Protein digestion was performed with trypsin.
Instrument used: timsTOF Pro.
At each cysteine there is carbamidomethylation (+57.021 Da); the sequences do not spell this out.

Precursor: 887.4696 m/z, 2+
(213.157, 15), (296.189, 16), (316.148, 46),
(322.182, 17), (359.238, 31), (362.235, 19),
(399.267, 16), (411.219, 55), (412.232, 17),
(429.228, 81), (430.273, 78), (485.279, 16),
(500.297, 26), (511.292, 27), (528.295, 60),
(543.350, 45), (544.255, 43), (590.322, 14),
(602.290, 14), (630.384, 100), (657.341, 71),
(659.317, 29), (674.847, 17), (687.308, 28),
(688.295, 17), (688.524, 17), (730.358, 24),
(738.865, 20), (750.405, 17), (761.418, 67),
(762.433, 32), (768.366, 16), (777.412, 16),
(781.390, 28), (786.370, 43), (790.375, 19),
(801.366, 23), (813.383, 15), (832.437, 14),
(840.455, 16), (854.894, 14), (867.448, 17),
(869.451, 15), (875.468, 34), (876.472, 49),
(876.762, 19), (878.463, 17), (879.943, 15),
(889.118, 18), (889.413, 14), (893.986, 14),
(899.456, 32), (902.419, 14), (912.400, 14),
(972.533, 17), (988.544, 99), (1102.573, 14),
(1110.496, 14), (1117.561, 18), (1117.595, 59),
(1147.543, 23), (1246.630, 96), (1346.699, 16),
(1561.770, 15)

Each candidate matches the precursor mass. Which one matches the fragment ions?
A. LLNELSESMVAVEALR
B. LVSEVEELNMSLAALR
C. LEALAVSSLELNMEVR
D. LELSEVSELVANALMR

It is B, LVSEVEELNMSLAALR. Number of matched b and y ions: 1 for A, 14 for B, 0 for C and 0 for D.

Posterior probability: 99%
Labelled peaks: 359.238 (y3), 430.273 (y4), 543.350 (y5), 630.384 (y6), 761.418 (y7), 875.468 (y8), 988.544 (y9), 1117.595 (y10), 1246.630 (y11), 1561.770 (y14), 781.390 (y14++), 213.157 (b2), 429.228 (b4), 528.295 (b5), 657.341 (b6), 786.370 (b7), 899.456 (b8), 411.219 (b4-H2O), 768.366 (b7-H2O), 878.463 (prec-H2O++), 316.148 (internal VSE)